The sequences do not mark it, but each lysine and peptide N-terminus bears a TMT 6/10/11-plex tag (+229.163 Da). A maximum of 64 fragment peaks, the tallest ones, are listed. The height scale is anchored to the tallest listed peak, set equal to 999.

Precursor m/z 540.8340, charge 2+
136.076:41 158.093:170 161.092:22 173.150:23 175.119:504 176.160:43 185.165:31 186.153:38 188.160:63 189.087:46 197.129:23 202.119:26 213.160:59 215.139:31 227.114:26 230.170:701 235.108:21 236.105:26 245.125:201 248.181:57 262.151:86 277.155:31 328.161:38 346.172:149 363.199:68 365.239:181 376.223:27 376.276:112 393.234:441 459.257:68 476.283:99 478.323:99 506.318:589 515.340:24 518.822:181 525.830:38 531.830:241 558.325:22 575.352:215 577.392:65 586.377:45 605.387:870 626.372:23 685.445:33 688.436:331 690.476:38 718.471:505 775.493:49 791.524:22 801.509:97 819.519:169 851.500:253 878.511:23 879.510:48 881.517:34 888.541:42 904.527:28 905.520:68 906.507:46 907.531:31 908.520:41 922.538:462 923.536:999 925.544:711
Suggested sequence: YIVLTSR (99%)
Chemical formula: C47[13C]4H86N11[15N]O13
Calculated mass: 1079.6542 Da
Error: -0.7 ppm
Explained intensity: 63%
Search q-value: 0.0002
Organism: Drosophila melanogaster
Explained peaks: immonium Y 136.08, y1-NH3+ 158.09, TS-CO internal 161.09, y1+ 175.12, IV-CO internal 185.17, TS internal 189.09, LT-H2O internal 197.13, IV internal 213.16, LT internal 215.14, whole tag 230.17, y2-NH3+ 245.13, y2+ 262.15, y3-NH3+ 346.17, y3+ 363.20, a1+ 365.24, b1+ 393.23, y4-NH3+ 459.26, y4+ 476.28, a2+ 478.32, b2+ 506.32, p-H2O++ 531.83, y5-NH3+ 558.33, y5+ 575.35, a3+ 577.39, b3+ 605.39, y6+ 688.44, a4+ 690.48, b4+ 718.47, a5+ 791.52, b5-H2O+ 801.51, b5+ 819.52, b6-H2O+ 888.54

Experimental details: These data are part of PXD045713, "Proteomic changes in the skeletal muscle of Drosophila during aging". The sample was sourced from Drosophila melanogaster. The digest was prepared with trypsin. Note that the data were acquired on Orbitrap Fusion with HCD fragmentation.